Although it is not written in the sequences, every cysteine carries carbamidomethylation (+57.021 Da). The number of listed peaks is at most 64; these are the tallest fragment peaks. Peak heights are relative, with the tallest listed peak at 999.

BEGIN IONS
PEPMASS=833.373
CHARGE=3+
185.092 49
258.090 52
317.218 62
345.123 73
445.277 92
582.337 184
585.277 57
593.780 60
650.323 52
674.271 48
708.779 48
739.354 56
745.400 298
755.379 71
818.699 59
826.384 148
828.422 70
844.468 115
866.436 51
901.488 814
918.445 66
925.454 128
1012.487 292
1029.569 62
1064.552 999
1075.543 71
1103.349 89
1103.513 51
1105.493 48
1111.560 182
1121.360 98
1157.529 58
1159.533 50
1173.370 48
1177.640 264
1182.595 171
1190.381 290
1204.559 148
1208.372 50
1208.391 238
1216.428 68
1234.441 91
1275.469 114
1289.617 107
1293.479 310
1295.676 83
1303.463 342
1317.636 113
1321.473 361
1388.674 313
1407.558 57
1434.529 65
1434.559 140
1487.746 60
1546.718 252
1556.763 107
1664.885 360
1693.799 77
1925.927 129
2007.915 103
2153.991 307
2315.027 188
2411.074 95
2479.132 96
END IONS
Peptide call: SPCFCDHCGSLLYGVYHQGLK
Certainty: 99%
Modifications: only the fixed ones
Matched intensity: 55%
Species: Nematostella vectensis
Measured neutral mass: 2497.097 Da
Peak annotations: y(3) at 317.218, y(4) at 445.277, y(5) at 582.337, y(6) at 745.400, y(7) at 844.468, y(8) at 901.488, y(9) at 1064.552, y(10) at 1177.640, y(15)^2+ at 866.436, y(18) at 2153.991, y(20) at 2411.074, b(2) at 185.092, b(3) at 345.123, b(9) at 1121.360, b(10) at 1208.391, b(11) at 1321.473, b(12) at 1434.559, b(9)-H2O at 1103.349, b(10)-H2O at 1190.381, b(11)-H2O at 1303.463, b(12)-H2O^2+ at 708.779, a(11) at 1293.479, internal PC at 258.090

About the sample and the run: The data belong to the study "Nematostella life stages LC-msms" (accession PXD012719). The biological source of the sample is Nematostella vectensis. Digestion protease: trypsin. Mass spectrometer used: Q Exactive. Fragment m/z values are singly charged equivalents where a charge could be assigned, and as recorded otherwise.